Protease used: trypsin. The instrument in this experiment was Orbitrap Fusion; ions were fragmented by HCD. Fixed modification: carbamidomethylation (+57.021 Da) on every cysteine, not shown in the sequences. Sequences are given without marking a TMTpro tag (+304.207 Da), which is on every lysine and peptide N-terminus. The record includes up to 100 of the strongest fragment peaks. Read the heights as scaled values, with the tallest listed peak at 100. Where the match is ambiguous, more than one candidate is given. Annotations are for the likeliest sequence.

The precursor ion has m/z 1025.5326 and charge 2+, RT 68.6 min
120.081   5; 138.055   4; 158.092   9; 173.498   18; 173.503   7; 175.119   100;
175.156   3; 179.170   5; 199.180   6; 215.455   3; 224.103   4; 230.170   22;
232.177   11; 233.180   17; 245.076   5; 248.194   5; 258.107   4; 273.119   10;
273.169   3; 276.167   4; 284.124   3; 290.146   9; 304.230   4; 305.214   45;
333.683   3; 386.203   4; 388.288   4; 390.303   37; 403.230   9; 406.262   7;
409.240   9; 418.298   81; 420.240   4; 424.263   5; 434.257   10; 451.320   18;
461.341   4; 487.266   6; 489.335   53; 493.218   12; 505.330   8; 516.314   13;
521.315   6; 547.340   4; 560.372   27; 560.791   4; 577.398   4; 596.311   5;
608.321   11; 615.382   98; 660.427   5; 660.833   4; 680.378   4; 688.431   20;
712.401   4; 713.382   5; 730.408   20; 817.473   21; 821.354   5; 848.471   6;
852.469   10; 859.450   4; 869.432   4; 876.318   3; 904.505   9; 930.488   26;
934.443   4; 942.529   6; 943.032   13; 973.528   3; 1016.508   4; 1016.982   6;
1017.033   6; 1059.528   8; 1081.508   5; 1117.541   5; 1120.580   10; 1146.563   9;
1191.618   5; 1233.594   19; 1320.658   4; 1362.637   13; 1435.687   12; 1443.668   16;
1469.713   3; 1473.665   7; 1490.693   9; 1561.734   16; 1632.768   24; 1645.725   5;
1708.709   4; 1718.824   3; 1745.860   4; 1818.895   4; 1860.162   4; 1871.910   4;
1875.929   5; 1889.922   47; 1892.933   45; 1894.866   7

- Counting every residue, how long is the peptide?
  16 residues.

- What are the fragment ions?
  [(175.12, "y(1) +R"), (290.15, "y(2) +D"), (403.23, "y(3) +I"), (516.31, "y(4) +I"), (615.38, "y(5) +V"), (730.41, "y(6) +D"), (859.45, "y(7) +E"), (930.49, "y(8) +A"), (1059.53, "y(9) +E"), (1146.56, "y(10) +S"), (1233.59, "y(11) +S"), (1362.64, "y(12) +E"), (1490.69, "y(13) +Q"), (1561.73, "y(14) +A"), (1632.77, "y(15) +A"), (418.30, "b(1) +L"), (489.34, "b(2) +A"), (560.37, "b(3) +A"), (688.43, "b(4) +Q"), (817.47, "b(5) +E"), (904.51, "b(6) +S"), (1120.58, "b(8) +SE"), (1191.62, "b(9) +A"), (1320.66, "b(10) +E"), (1435.69, "b(11) +D"), (158.09, "y(1)-NH3"), (273.12, "y(2)-NH3"), (386.20, "y(3)-NH3"), (712.40, "y(6)-H2O"), (713.38, "y(6)-NH3"), (1473.67, "y(13)-NH3"), (973.53, "b(7)-H2O"), (390.30, "a(1)"), (461.34, "a(2)"), (245.08, "int ED"), (258.11, "int QE"), (305.21, "whole tag")]

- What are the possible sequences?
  {"LAAQESSEAEDVIIDR": "almost certain"}
Likely interfering peptide: TSDFNTFLAQEGCTR, charge 2, m/z 1025.99; its peaks: y(2) 276.17, y(4) 493.22, b(3) 608.32, y(7) 821.35, b(5) 869.43, y(8) 934.44, y(9) 1081.51, b(7) 1117.54, y(12) 1443.67, y(14) 1645.73